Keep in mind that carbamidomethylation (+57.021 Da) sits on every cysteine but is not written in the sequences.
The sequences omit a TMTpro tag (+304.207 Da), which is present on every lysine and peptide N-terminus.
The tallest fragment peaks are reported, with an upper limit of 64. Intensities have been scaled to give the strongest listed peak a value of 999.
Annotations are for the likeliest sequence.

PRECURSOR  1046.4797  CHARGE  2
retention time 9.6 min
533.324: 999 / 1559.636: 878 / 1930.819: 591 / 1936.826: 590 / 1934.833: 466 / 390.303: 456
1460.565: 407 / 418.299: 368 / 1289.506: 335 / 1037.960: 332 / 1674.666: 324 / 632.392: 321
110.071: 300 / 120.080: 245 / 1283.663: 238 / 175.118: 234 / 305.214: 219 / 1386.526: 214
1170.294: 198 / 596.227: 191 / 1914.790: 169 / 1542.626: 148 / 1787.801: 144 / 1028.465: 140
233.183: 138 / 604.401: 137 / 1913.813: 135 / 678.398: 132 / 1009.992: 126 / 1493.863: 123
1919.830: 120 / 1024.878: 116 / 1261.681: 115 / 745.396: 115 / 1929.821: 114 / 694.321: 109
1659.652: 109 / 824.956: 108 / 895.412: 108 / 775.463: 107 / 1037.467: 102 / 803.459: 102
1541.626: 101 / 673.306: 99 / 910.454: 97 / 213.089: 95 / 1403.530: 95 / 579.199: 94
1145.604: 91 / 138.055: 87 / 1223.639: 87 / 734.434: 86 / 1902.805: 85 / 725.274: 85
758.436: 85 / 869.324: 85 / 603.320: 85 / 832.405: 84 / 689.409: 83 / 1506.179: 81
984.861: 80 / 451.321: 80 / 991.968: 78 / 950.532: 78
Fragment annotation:
y1 +R: 175.12
y4 +CCT: 596.23
y5 +E: 725.27
y7 +GS: 869.32
y10 +FSW: 1289.51
y11 +N: 1403.53
y12 +G: 1460.57
y13 +V: 1559.64
y14 +D: 1674.67
b1 +L: 418.30
b2 +D: 533.32
b3 +V: 632.39
b4 +G: 689.41
b5 +N: 803.46
b6 +F: 950.53
b8 +SW: 1223.64
y4-NH3: 579.20
y11-NH3: 1386.53
y13-H2O: 1541.63
y13-NH3: 1542.63
a1: 390.30
a3: 604.40
a5: 775.46
precursor-H2O^2: 1037.47
precursor-NH3^2: 1037.96
imm(F): 120.08
whole tag: 305.21
Match: LDVGNFSWGSECCTR
P(correct): 0.99
Modified residues: only the fixed ones | Chemical formula: C82[13C]7H135N23[15N]2O29S2 | Explained intensity: 54% | Bonds covered: 10 of 14 | From protein: Small ribosomal subunit protein eS8 (RPS8, P62241) | Location: 60-74 | Protein's organism: Homo sapiens | Precursor neutral mass: 2090.945 Da

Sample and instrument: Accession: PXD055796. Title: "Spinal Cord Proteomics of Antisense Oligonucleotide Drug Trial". The sample was sourced from Homo sapiens. Protein digestion was performed with trypsin. Instrument: Orbitrap Astral; fragmentation: HCD.